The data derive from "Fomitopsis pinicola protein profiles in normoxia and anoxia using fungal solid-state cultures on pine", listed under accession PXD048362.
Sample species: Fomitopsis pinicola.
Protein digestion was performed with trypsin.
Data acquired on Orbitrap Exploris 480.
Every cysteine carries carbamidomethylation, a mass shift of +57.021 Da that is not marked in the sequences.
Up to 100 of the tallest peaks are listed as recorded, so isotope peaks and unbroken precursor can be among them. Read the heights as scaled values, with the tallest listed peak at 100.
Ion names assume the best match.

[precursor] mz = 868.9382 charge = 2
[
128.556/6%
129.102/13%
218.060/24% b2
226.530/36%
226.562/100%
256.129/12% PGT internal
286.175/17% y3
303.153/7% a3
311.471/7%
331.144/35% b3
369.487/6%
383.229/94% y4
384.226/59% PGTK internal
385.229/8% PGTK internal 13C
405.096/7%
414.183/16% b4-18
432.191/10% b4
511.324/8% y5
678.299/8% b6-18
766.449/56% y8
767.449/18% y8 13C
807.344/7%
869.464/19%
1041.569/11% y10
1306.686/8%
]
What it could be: {"CGLTYTFQPGTKPPAV": "99%"}
Mods: only the fixed ones
Elemental formula: C79H121N19O23S
Precursor mass error: +0.9 ppm
Matched intensity: 65%
Bond coverage: 8 of 15
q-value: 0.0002
Measured neutral mass: 1735.862 Da